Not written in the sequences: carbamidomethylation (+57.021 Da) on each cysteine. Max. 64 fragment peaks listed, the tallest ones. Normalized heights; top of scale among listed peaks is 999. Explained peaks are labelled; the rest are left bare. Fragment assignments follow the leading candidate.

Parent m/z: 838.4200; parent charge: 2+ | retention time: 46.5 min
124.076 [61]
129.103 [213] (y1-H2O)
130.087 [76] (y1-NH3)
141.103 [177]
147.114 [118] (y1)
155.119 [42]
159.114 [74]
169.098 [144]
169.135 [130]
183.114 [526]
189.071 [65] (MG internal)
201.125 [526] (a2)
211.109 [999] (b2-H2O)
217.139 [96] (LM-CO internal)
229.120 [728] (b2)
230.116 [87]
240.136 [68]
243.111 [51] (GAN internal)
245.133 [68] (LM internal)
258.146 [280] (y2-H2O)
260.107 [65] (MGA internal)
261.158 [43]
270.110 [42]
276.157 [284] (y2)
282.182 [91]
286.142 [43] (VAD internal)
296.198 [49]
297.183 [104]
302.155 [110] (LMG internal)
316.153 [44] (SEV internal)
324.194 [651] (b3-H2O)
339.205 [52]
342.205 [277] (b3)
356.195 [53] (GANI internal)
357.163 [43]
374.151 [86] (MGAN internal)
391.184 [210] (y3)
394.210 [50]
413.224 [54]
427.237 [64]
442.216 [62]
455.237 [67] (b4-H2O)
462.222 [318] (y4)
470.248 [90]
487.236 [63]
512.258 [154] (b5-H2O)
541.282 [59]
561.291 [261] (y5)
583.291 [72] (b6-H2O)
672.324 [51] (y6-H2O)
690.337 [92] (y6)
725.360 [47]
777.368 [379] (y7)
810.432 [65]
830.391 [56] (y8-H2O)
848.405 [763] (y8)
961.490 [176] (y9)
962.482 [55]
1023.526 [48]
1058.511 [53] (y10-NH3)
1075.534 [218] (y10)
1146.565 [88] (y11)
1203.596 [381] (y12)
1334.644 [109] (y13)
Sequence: (+42.01)-SVLMGANIASEVADEK [99%]
Modified residues: acetylation on the N-terminus; Chemical formula: C70H118N18O27S; Matched intensity: 78%; From protein: Glycerol-3-phosphate dehydrogenase [NAD(+)], cytoplasmic (GPD1, P21695); Order not fixed by the main ion series: S1-V2

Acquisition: The sample analysed here came from Homo sapiens. Fragmentation by HCD.